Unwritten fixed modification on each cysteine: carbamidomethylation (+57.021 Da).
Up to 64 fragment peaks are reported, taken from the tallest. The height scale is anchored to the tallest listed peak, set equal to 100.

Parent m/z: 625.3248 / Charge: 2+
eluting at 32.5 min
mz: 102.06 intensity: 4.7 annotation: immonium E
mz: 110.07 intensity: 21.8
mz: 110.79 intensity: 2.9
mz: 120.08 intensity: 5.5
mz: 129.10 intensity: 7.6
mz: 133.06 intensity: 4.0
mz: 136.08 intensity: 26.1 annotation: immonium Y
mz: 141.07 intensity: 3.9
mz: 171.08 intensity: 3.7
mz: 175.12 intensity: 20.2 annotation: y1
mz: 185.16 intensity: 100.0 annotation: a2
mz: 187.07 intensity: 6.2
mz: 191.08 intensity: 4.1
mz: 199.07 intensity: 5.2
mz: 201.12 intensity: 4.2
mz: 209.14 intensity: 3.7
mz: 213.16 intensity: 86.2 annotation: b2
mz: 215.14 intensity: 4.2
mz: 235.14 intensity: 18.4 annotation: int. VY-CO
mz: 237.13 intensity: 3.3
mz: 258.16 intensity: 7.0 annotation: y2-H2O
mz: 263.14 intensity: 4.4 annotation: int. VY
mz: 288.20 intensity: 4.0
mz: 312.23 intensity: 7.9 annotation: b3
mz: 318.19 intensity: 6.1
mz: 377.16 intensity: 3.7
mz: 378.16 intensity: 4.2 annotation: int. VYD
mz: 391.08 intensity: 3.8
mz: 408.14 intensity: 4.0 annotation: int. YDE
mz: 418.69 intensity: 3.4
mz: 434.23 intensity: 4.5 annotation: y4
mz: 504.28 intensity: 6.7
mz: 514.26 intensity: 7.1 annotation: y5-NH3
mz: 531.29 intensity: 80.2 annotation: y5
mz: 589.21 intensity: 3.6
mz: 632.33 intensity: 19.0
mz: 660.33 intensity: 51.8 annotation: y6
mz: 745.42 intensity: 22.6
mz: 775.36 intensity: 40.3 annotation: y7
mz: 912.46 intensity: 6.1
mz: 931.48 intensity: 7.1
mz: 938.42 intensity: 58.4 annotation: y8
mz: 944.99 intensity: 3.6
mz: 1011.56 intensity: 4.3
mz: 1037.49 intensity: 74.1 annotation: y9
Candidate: VIVYDEPGTTR (99%)
Modifications: none
Matched intensity: 77%
Bonds covered: 7 of 10
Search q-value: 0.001
Measured neutral mass: 1248.635 Da
Residues whose order the peaks leave open: V1-I2, G8-T10

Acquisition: Peptides were generated by digestion with trypsin. Tandem mass spectra were obtained on Q Exactive.